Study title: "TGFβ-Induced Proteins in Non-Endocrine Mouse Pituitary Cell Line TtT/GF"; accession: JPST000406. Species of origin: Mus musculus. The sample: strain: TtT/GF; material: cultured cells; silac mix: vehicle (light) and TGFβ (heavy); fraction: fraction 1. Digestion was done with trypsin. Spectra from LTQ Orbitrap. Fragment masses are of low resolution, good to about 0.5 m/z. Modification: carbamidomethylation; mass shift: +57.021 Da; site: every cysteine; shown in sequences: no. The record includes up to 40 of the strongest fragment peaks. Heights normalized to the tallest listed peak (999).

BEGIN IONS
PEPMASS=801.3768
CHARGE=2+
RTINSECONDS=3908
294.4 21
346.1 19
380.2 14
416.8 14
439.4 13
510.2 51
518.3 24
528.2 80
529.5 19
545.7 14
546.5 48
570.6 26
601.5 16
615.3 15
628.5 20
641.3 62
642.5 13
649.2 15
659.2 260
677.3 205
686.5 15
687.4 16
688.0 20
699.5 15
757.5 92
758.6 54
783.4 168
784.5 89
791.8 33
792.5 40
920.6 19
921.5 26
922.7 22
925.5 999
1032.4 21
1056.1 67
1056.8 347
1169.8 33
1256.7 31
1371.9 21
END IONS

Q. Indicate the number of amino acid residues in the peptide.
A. A total of 13 residues.

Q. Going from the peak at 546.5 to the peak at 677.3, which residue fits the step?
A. The gap comes to 130.8. The residue that fits is methionine (M), residue mass 131.0.

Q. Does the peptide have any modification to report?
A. Yes, specifically a heavy SILAC label on R13.

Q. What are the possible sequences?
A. TEDSLMPEEEFLR(+6)
Match confidence: 99%
Not ruled out: none

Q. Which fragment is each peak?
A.
  925.5 y7
  1056.8 y8
  659.2 b6-18
  677.3 b6
  757.5 b7-17
  528.2 b5-18
  758.6 b7-17+i
  546.5 b5
  792.5 precursor-18(2+)
  1169.8 y9
  1256.7 y10
  570.6 y4
  518.3 a5
  1371.9 y11
  294.4 y2
  1032.4 b9
  699.5 y5

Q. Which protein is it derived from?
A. Splicing factor 3A subunit 1 (Sf3a1, Q8K4Z5), residues 685 to 697.

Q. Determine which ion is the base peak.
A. m/z 925.5 is y7: the last 7 residues (PEEEFLR), charge 1+.